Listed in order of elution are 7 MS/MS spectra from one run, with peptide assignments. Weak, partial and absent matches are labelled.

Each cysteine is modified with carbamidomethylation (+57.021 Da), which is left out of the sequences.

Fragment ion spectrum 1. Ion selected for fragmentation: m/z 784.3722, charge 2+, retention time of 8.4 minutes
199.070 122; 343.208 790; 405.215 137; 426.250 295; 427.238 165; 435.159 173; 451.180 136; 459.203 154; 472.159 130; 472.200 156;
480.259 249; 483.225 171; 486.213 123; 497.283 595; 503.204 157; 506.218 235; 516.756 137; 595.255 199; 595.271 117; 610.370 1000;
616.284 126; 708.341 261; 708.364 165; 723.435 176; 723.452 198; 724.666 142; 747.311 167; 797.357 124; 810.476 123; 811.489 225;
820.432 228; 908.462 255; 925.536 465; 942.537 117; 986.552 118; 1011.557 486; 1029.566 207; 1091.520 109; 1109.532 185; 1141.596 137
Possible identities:
1. LDTESNSLLAT[Phospho]PAR (very strong, 99%)
Mods: phosphorylation on T11; From protein: Protein SRL3 (SRL3, P36167)
Identified fragments:
199.070 122 [unassigned]; 343.208 790 [y(3)]; 405.215 137 [unassigned]; 426.250 295 [y(4)-98]; 427.238 165 [unassigned]; 435.159 173 [unassigned]; 451.180 136 [unassigned]; 459.203 154 [b(4)]; 472.159 130 [unassigned]; 472.200 156 [unassigned];
480.259 249 [unassigned]; 483.225 171 [unassigned]; 486.213 123 [unassigned]; 497.283 595 [y(5)-98]; 503.204 157 [unassigned]; 506.218 235 [unassigned]; 516.756 137 [unassigned]; 595.255 199 [y(5)]; 595.271 117 [unassigned]; 610.370 1000 [y(6)-98];
616.284 126 [unassigned]; 708.341 261 [y(6)]; 708.364 165 [unassigned]; 723.435 176 [unassigned]; 723.452 198 [y(7)-98]; 724.666 142 [unassigned]; 747.311 167 [b(7)]; 797.357 124 [unassigned]; 810.476 123 [y(8)-98]; 811.489 225 [unassigned];
820.432 228 [unassigned]; 908.462 255 [y(8)]; 925.536 465 [unassigned]; 942.537 117 [unassigned]; 986.552 118 [unassigned]; 1011.557 486 [y(10)-98]; 1029.566 207 [unassigned]; 1091.520 109 [y(10)-18]; 1109.532 185 [y(10)]; 1141.596 137 [unassigned]

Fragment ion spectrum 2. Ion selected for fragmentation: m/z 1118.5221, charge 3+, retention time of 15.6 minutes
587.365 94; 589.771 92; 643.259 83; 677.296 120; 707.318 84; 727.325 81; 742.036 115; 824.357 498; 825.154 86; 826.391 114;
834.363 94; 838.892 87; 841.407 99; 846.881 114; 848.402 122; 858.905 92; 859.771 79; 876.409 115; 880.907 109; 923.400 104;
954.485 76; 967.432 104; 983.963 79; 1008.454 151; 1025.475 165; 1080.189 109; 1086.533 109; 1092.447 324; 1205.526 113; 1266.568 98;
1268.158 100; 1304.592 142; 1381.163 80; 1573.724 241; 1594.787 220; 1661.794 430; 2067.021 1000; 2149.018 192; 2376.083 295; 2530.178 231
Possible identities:
1. SKNAEM[Oxidation]FPSPT[Phospho]PPLVSPTAVIEEENDDSVR isolated at M+1 (moderate, 75%)
2. SKNAEM[Oxidation]FPSPTPPLVS[Phospho]PTAVIEEENDDSVR isolated at M+1 (very weak, 10%)
3. SKNAEM[Oxidation]FPS[Phospho]PTPPLVSPTAVIEEENDDSVR isolated at M+1 (very weak, 5%)
From protein: Protein SRL3 (SRL3, P36167)
Identified fragments for the leading candidate:
587.365 94 [unassigned]; 589.771 92 [unassigned]; 643.259 83 [unassigned]; 677.296 120 [b(6)]; 707.318 84 [unassigned]; 727.325 81 [unassigned]; 742.036 115 [unassigned]; 824.357 498 [b(7)]; 825.154 86 [unassigned]; 826.391 114 [unassigned];
834.363 94 [y(7)]; 838.892 87 [unassigned]; 841.407 99 [b(16)-98^2]; 846.881 114 [b(15)^2]; 848.402 122 [unassigned]; 858.905 92 [unassigned]; 859.771 79 [unassigned]; 876.409 115 [unassigned]; 880.907 109 [unassigned]; 923.400 104 [unassigned];
954.485 76 [unassigned]; 967.432 104 [unassigned]; 983.963 79 [unassigned]; 1008.454 151 [b(9)]; 1025.475 165 [unassigned]; 1080.189 109 [unassigned]; 1086.533 109 [unassigned]; 1092.447 324 [y(9)]; 1205.526 113 [y(10)]; 1266.568 98 [unassigned];
1268.158 100 [unassigned]; 1304.592 142 [y(11)]; 1381.163 80 [unassigned]; 1573.724 241 [y(14)]; 1594.787 220 [b(15)-98]; 1661.794 430 [unassigned]; 2067.021 1000 [y(19)]; 2149.018 192 [unassigned]; 2376.083 295 [unassigned]; 2530.178 231 [unassigned]

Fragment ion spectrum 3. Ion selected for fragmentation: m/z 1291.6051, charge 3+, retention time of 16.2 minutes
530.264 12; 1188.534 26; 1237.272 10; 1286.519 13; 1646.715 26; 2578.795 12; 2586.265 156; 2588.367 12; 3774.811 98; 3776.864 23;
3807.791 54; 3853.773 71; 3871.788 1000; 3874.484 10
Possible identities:
1. SKNAEM[Oxidation]FPSPT[Phospho]PPLVSPTAVIEEENDDSVREFSR isolated at M+1 (very weak, 35%)
2. SKNAEM[Oxidation]FPS[Phospho]PTPPLVSPTAVIEEENDDSVREFSR isolated at M+1 (very weak, 20%)
3. something unlisted (weak, 45%)
Identified fragments for the leading candidate:
530.264 12 [b(5)]; 1188.534 26 [b(11)-98]; 1237.272 10 [unassigned]; 1286.519 13 [b(11)]; 1646.715 26 [unassigned]; 2578.795 12 [unassigned]; 2586.265 156 [y(23)]; 2588.367 12 [unassigned]; 3774.811 98 [unassigned]; 3776.864 23 [unassigned];
3807.791 54 [unassigned]; 3853.773 71 [unassigned]; 3871.788 1000 [precursor]; 3874.484 10 [unassigned]

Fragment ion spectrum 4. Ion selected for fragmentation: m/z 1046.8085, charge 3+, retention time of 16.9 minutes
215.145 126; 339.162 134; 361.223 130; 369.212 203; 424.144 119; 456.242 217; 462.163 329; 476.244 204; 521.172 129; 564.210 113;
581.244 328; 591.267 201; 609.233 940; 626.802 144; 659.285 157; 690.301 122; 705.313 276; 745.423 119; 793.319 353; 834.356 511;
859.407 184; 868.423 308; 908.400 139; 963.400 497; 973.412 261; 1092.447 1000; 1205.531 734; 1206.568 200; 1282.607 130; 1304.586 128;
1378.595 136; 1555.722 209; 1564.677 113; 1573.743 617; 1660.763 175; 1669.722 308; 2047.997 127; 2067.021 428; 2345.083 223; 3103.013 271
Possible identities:
1. NAEM[Oxidation]FPSPT[Phospho]PPLVSPTAVIEEENDDSVR isolated at M+1 (strong, 90%)
2. NAEM[Oxidation]FPS[Phospho]PTPPLVSPTAVIEEENDDSVR isolated at M+1 (very weak, 5%)
Mods: oxidation on M4 and phosphorylation on T9; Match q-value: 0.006; From protein: Protein SRL3 (SRL3, P36167)
Identified fragments for the leading candidate:
215.145 126 [unassigned]; 339.162 134 [unassigned]; 361.223 130 [y(3)]; 369.212 203 [int PTAV]; 424.144 119 [unassigned]; 456.242 217 [unassigned]; 462.163 329 [b(4)]; 476.244 204 [y(4)]; 521.172 129 [unassigned]; 564.210 113 [unassigned];
581.244 328 [unassigned]; 591.267 201 [y(5)]; 609.233 940 [b(5)]; 626.802 144 [unassigned]; 659.285 157 [unassigned]; 690.301 122 [unassigned]; 705.313 276 [y(6)]; 745.423 119 [unassigned]; 793.319 353 [b(7)]; 834.356 511 [y(7)];
859.407 184 [unassigned]; 868.423 308 [unassigned]; 908.400 139 [unassigned]; 963.400 497 [y(8)]; 973.412 261 [b(9)-98]; 1092.447 1000 [y(9)]; 1205.531 734 [y(10)]; 1206.568 200 [unassigned]; 1282.607 130 [unassigned]; 1304.586 128 [y(11)];
1378.595 136 [b(12)]; 1555.722 209 [y(14)-18]; 1564.677 113 [b(14)]; 1573.743 617 [y(14)]; 1660.763 175 [y(15)]; 1669.722 308 [unassigned]; 2047.997 127 [unassigned]; 2067.021 428 [y(19)]; 2345.083 223 [y(21)]; 3103.013 271 [unassigned]

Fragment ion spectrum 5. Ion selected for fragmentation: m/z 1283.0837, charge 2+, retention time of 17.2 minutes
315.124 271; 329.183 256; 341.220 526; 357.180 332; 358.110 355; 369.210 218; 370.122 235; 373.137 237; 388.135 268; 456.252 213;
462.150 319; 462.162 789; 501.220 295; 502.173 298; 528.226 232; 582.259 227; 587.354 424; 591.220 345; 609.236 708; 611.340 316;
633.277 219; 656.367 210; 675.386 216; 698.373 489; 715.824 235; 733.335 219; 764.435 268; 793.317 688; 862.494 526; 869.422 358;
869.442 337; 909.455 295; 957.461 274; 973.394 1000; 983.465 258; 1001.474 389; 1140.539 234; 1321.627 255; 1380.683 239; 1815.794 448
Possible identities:
1. NAEM[Oxidation]FPSPT[Phospho]PPLVSPTAVIEEEN (moderate, 75%)
2. NAEM[Oxidation]FPSPTPPLVS[Phospho]PTAVIEEEN (very weak, 15%)
From protein: Protein SRL3 (SRL3, P36167)
Identified fragments for the leading candidate:
315.124 271 [b(3)]; 329.183 256 [unassigned]; 341.220 526 [unassigned]; 357.180 332 [unassigned]; 358.110 355 [unassigned]; 369.210 218 [int PTAV]; 370.122 235 [int EEE-18]; 373.137 237 [y(3)-18]; 388.135 268 [int EEE]; 456.252 213 [unassigned];
462.150 319 [unassigned]; 462.162 789 [b(4)]; 501.220 295 [int IEEE]; 502.173 298 [y(4)-18]; 528.226 232 [unassigned]; 582.259 227 [unassigned]; 587.354 424 [unassigned]; 591.220 345 [b(5)-18]; 609.236 708 [b(5)]; 611.340 316 [int PTAVIE];
633.277 219 [y(5)]; 656.367 210 [unassigned]; 675.386 216 [unassigned]; 698.373 489 [unassigned]; 715.824 235 [unassigned]; 733.335 219 [unassigned]; 764.435 268 [unassigned]; 793.317 688 [b(7)]; 862.494 526 [unassigned]; 869.422 358 [unassigned];
869.442 337 [unassigned]; 909.455 295 [unassigned]; 957.461 274 [unassigned]; 973.394 1000 [b(9)-98]; 983.465 258 [y(9)-18]; 1001.474 389 [y(9)]; 1140.539 234 [unassigned]; 1321.627 255 [unassigned]; 1380.683 239 [y(13)-17]; 1815.794 448 [b(17)-18]

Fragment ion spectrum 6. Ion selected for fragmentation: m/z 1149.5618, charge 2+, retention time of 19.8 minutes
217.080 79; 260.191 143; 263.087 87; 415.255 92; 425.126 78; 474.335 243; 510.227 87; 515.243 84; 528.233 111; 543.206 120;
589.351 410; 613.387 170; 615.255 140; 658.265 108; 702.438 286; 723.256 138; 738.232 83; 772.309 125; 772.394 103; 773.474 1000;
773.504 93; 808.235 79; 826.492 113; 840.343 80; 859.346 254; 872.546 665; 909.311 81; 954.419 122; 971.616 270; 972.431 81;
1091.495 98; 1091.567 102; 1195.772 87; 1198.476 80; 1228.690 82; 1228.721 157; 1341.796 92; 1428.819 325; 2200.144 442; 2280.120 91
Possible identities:
1. T[Phospho]Q[Deamidated]STQENSLQEVVAIDTLLK (very weak, 35%)
2. T[Phospho]QSTQ[Deamidated]ENSLQEVVAIDTLLK (very weak, 30%)
3. T[Phospho]QSTQEN[Deamidated]SLQEVVAIDTLLK (very weak, 20%)
From protein: Protein SRL3 (SRL3, P36167)
Identified fragments for the leading candidate:
217.080 79 [int Q[Deamidated]S]; 260.191 143 [unassigned]; 263.087 87 [unassigned]; 415.255 92 [unassigned]; 425.126 78 [unassigned]; 474.335 243 [y(4)]; 510.227 87 [unassigned]; 515.243 84 [unassigned]; 528.233 111 [unassigned]; 543.206 120 [unassigned];
589.351 410 [y(5)]; 613.387 170 [unassigned]; 615.255 140 [unassigned]; 658.265 108 [b(6)-98]; 702.438 286 [y(6)]; 723.256 138 [unassigned]; 738.232 83 [b(6)-18]; 772.309 125 [b(7)-98]; 772.394 103 [unassigned]; 773.474 1000 [y(7)];
773.504 93 [unassigned]; 808.235 79 [unassigned]; 826.492 113 [unassigned]; 840.343 80 [unassigned]; 859.346 254 [b(8)-98]; 872.546 665 [y(8)]; 909.311 81 [unassigned]; 954.419 122 [unassigned]; 971.616 270 [y(9)]; 972.431 81 [b(9)-98];
1091.495 98 [unassigned]; 1091.567 102 [unassigned]; 1195.772 87 [unassigned]; 1198.476 80 [b(10)]; 1228.690 82 [unassigned]; 1228.721 157 [y(11)]; 1341.796 92 [y(12)]; 1428.819 325 [y(13)]; 2200.144 442 [unassigned]; 2280.120 91 [unassigned]

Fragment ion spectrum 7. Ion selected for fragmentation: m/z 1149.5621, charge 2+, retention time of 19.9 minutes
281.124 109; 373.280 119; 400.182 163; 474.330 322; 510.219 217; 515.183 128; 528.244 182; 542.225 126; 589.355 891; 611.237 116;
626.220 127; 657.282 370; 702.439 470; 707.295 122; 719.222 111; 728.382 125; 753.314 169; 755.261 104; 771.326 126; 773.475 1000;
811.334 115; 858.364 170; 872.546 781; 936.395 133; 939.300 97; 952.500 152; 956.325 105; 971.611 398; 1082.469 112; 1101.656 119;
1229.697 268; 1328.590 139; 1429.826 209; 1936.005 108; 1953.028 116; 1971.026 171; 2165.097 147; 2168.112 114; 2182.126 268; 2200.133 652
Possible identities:
1. TQS[Phospho]TQENSLQ[Deamidated]EVVAIDTLLK (strong, 90%)
Mods: phosphorylation on S3 and deamidation on Q10; From protein: Protein SRL3 (SRL3, P36167)
Identified fragments:
281.124 109 [unassigned]; 373.280 119 [y(3)]; 400.182 163 [b(4)-98]; 474.330 322 [y(4)]; 510.219 217 [unassigned]; 515.183 128 [unassigned]; 528.244 182 [b(5)-98]; 542.225 126 [unassigned]; 589.355 891 [y(5)]; 611.237 116 [unassigned];
626.220 127 [b(5)]; 657.282 370 [b(6)-98]; 702.439 470 [y(6)]; 707.295 122 [unassigned]; 719.222 111 [unassigned]; 728.382 125 [unassigned]; 753.314 169 [unassigned]; 755.261 104 [b(6)]; 771.326 126 [b(7)-98]; 773.475 1000 [y(7)];
811.334 115 [unassigned]; 858.364 170 [b(8)-98]; 872.546 781 [y(8)]; 936.395 133 [unassigned]; 939.300 97 [b(8)-17]; 952.500 152 [unassigned]; 956.325 105 [b(8)]; 971.611 398 [y(9)]; 1082.469 112 [unassigned]; 1101.656 119 [unassigned];
1229.697 268 [y(11)]; 1328.590 139 [b(12)-98]; 1429.826 209 [y(13)]; 1936.005 108 [unassigned]; 1953.028 116 [unassigned]; 1971.026 171 [y(18)-98]; 2165.097 147 [unassigned]; 2168.112 114 [unassigned]; 2182.126 268 [unassigned]; 2200.133 652 [unassigned]

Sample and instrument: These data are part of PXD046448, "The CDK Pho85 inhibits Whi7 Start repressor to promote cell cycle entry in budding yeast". Origin (species): Saccharomyces cerevisiae. Experimental condition: genotype: pho85 deletion; method: TiO2 phospho enrichment, timsTOF Flex ddaPASEF. Proteins were subjected to digestion with trypsin.